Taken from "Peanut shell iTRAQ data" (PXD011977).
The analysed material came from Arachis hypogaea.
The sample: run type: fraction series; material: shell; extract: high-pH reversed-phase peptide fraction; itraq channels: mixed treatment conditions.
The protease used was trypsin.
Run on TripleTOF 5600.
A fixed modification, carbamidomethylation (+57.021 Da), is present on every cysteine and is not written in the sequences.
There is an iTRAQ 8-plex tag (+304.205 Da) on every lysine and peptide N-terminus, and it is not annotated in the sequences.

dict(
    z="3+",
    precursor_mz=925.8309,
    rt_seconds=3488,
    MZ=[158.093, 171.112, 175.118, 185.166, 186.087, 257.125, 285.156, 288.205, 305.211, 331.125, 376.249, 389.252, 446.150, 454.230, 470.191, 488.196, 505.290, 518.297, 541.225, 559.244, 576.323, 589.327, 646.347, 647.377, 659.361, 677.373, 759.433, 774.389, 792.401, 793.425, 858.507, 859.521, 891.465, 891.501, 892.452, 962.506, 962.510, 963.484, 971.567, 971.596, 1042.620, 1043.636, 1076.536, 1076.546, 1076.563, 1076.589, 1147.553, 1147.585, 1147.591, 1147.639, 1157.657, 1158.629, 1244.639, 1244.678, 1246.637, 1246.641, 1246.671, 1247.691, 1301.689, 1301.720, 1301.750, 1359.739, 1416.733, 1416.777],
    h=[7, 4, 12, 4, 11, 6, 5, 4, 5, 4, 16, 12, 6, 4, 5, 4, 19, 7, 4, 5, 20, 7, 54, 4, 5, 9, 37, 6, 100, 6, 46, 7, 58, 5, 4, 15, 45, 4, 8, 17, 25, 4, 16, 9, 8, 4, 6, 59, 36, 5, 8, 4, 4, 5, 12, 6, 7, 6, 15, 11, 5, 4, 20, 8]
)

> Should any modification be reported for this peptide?
No, none to report.

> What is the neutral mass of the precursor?
First m/z − 1.00728, then × 3: 2774.471 Da.

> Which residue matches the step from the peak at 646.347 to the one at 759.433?
Observed difference: 113.086. Matching residue: leucine or isoleucine (L/I). Residue mass: 113.084.

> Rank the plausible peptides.
AEATDVANAVLDGSDAIVLGAETLR (very high)

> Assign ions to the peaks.
b5 (792.40), b6 (891.47), y6 (646.35), y8 (858.51), b7 (962.51), y7 (759.43), b9 (1147.59), y10 (1042.62), b3 (576.32), y14 (1416.73), b2 (505.29), y9 (971.60), b1 (376.25), y1 (175.12), y3 (389.25), AN internal (186.09), y13 (1301.72), b8 (1076.55), b4 (677.37), y11 (1157.66), y5 (589.33), b10 (1246.67), y4 (518.30), y1-NH3 (158.09), ANA internal (257.13), b5-H2O (774.39), tag ion (305.21), VAN internal (285.16), b4-H2O (659.36), y12 (1244.68), GSDA internal (331.13), y2 (288.21), VA internal (171.11), b11 (1359.74)

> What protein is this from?
Pyruvate kinase (Ahy_B02g059973, A0A445AHK9), residues 328 to 352; the same sequence is also encoded elsewhere (other genes: 1).

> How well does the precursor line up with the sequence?
The mass error is +3.7 ppm, as the calculated m/z is 925.8274.